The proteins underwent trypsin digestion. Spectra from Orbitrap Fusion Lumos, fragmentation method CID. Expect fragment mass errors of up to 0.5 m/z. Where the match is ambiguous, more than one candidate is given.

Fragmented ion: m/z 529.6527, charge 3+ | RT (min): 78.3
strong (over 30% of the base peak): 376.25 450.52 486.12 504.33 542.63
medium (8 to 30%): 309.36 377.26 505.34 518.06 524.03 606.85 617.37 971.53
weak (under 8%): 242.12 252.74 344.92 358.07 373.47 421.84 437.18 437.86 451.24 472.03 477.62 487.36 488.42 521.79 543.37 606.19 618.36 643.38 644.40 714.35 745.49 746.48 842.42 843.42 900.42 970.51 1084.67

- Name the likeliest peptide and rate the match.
    (tmt)-WVQAQGALQK(tmt) (confidence 0.99)

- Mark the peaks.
  486.12 -> b7++ | 504.33 -> y2 | 450.52 -> b6++ | 542.63 -> b8++ | 376.25 -> y1 | 617.37 -> y3 | 309.36 -> y3++ | 524.03 -> precursor-H2O+++ | 377.26 -> y1 isotope | 970.51 -> b7 | 421.84 -> b5++ | 373.47 -> y5++ | 252.74 -> y2++ | 643.38 -> b3 | 842.42 -> b5 | 745.49 -> y5 | 437.18 -> y6++ | 714.35 -> b4

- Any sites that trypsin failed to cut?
  Zero missed sites.

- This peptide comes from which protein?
  HAUS augmin-like complex subunit 5 (HAUS5, O94927), residues 621 to 630.

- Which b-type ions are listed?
  b3, b4, b5, b6, b7 and b8.

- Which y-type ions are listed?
  y1, y2, y3, y5 and y6.